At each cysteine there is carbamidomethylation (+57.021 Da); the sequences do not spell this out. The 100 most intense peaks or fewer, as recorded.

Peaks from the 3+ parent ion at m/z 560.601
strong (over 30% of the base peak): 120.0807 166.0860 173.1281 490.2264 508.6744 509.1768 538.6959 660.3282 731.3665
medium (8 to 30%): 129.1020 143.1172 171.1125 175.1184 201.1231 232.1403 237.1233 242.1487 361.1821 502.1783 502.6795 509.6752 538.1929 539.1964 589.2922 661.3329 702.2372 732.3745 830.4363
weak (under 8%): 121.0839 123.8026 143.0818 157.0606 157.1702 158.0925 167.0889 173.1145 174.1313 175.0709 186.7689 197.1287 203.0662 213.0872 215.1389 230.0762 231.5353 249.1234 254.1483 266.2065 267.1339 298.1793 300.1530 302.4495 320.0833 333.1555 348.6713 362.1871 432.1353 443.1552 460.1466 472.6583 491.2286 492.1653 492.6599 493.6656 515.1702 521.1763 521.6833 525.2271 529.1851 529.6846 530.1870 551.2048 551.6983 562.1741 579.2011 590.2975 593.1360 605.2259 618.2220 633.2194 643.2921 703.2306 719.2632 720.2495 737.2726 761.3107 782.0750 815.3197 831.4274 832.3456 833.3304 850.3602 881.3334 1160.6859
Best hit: SDDNFASIVAAVEEGR (99%)
Chemical formula: C70H110N20O28; Organism: Homo sapiens
Peak annotations: imm. F (120.08), imm. F isotope (121.08), AA internal (143.08), VA-CO internal (143.12), y1-NH3 (158.09), VA internal (171.11), SI-CO internal (173.13), SI-CO internal isotope (174.13), a2 (175.07), y1 (175.12), SI internal (201.12), b2 (203.07), DN internal (230.08), y2 (232.14), VAA internal (242.15), AVE internal (300.15), NFA internal (333.16), y3 (361.18), y3 isotope (362.19), b4 (432.14), y4 (490.23), y4 isotope (491.23), a5 (551.20), b5 (579.20), y5 (589.29), y5 isotope (590.30), b6-NH3 (633.22), y6 (660.33), y6 isotope (661.33), b7-H2O (719.26), b7-NH3 (720.25), y7 (731.37), y7 isotope (732.37), b7 (737.27), y8 (830.44), b8-H2O (832.35), b8-NH3 (833.33), b8 (850.36)

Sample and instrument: The sample material stems from Homo sapiens. The data were collected using HCD fragmentation.